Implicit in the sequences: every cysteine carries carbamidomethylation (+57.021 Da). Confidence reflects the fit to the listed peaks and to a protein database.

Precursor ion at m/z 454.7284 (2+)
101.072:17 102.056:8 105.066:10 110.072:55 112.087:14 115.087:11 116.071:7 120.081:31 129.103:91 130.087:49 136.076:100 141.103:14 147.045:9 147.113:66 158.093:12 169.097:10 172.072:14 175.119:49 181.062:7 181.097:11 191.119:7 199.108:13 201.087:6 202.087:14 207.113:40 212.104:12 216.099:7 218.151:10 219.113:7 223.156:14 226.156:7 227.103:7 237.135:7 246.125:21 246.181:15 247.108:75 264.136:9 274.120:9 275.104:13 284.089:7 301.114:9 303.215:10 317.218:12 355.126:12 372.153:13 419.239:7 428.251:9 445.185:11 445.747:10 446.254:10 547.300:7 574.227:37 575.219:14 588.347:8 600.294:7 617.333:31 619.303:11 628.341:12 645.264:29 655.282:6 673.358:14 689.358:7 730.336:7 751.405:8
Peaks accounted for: 147.113 is y1 +K; 246.181 is y2 +V; 317.218 is y3 +A; 446.254 is y4 +E; 617.333 is y6 +GN; 129.103 is y1-18; 130.087 is y1-17; 428.251 is y4-18; 600.294 is y6-17; 274.120 is b2-18; 275.104 is b2-17; 445.185 is b4-18; 574.227 is b5-18; 645.264 is b6-18; 101.072 is a1; 264.136 is a2; 301.114 is int(GNE); 372.153 is int(GNEA); 102.056 is imm(E); 136.076 is imm(Y)
Proposed peptide: QYGNEAVK - high, 99%
Modified residues: none
Molecular formula: C39H61N11O14
Error: +2.5 ppm
Cleavages seen: 5 of 7
From protein: T-complex protein 1 subunit epsilon (NCU03980, Q7RXK1)
Location: 33-40
Protein's organism: Neurospora crassa
Measured neutral mass: 907.442 Da
Residues whose order the peaks leave open: Q1-Y2, G3-N4

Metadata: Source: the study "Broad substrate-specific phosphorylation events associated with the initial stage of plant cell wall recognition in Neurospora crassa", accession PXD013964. Organism of origin: Neurospora crassa. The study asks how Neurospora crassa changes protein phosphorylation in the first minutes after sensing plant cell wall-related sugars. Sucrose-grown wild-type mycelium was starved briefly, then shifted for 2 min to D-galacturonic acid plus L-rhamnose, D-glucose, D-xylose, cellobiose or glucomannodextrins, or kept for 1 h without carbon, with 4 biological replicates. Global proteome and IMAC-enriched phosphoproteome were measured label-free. Sample conditions: strain: FGSC 2489; genotype: wild type; medium: Vogel's salts, pre-grown on 2% sucrose; treatment: D-xylose; dose: 2 mM; time: 2 minute. Proteolysis: trypsin. Data acquired on Q Exactive.